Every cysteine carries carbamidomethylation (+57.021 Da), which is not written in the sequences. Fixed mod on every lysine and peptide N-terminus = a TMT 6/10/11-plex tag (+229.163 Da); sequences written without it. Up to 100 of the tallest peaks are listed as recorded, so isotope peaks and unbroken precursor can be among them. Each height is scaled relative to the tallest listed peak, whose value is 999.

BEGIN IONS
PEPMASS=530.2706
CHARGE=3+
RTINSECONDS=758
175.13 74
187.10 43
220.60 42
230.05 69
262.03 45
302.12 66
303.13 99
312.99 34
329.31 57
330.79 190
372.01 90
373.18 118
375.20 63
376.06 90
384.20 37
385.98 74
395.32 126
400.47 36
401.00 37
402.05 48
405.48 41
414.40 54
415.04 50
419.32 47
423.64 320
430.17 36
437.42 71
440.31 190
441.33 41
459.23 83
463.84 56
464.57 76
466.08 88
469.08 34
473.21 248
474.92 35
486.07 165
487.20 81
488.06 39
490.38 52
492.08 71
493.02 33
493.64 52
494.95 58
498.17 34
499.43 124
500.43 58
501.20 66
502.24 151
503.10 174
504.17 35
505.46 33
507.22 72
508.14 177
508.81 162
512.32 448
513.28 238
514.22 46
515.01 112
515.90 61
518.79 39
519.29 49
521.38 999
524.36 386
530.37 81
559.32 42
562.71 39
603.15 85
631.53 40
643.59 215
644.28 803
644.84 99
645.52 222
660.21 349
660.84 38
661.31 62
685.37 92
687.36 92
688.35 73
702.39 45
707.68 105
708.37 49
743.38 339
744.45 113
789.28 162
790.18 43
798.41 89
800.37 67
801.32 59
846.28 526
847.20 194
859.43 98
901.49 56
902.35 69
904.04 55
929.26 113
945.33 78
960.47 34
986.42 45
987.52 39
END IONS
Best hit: DGEIVGEGYHQR [firm, 99%]
Mods: only the fixed ones; Share of listed intensity explained: 39%; Bonds covered: 8 of 11; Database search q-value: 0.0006; Taxon: Escherichia coli; Neutral mass: 1587.790 Da; Residues whose order the peaks leave open: D1-I4
Peak labels: y1 at 175.13, y2 at 303.13, y3 at 440.31, y4 at 603.15, y5 at 660.21, y5²⁺ at 330.79, y6 at 789.28, y6²⁺ at 395.32, y7 at 846.28, y7²⁺ at 423.64, y8 at 945.33, y8²⁺ at 473.21, b4 at 644.28, b5 at 743.38, b6 at 800.37, b8 at 986.42, b11²⁺ at 707.68, prec-H2O³⁺ at 524.36, y3 M+1 at 441.33, b5 M+1 at 744.45, y6 M+1 at 790.18, y7 M+1 at 847.20

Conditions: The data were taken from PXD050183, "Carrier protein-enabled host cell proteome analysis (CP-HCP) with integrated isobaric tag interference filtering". This one is from Escherichia coli. The sample: strain: DH5-alpha; material: cell lysate digest; medium: LB broth. For digestion, trypsin was used. The instrument in this experiment was Orbitrap Fusion; ions were fragmented by CID. Fragment m/z values are accurate only to about 0.5.